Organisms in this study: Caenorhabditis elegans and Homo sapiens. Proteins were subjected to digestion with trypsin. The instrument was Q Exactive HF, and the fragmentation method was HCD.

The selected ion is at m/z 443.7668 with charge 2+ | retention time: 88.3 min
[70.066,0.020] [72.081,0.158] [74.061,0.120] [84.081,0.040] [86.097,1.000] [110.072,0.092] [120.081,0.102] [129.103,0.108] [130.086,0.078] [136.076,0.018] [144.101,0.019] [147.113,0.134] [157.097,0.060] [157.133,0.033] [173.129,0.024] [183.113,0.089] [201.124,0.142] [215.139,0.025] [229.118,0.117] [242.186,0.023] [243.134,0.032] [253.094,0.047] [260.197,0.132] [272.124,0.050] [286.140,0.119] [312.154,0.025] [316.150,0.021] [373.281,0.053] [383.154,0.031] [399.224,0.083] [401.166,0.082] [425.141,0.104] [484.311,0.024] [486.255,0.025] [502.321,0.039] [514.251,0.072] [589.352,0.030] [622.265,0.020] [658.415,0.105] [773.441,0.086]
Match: LDGVELIK [confident, 99%]
Modifications: none
Molecular formula: C40H71N9O13
Calculated mass: 885.5171 Da
Precursor mass error: +2.2 ppm
Share of listed intensity explained: 78%
Organism: Caenorhabditis elegans
Measured neutral mass: 885.519 Da
Order not fixed by the main ion series: none
Fragment matches: 72.081 -> immonium V | 84.081 -> immonium K-NH3 | 86.097 -> immonium L/I | 129.103 -> y1-H2O | 130.086 -> y1-NH3 | 147.113 -> y1 | 157.097 -> int. GV | 201.124 -> a2 | 215.139 -> int. EL-CO | 229.118 -> b2 | 242.186 -> y2-H2O | 243.134 -> int. EL | 260.197 -> y2 | 272.124 -> int. DGV | 286.140 -> b3 | 373.281 -> y3 | 399.224 -> int. GVEL | 401.166 -> int. DGVE | 484.311 -> y4-H2O | 486.255 -> a5 | 502.321 -> y4 | 514.251 -> b5 | 658.415 -> y6 | 773.441 -> y7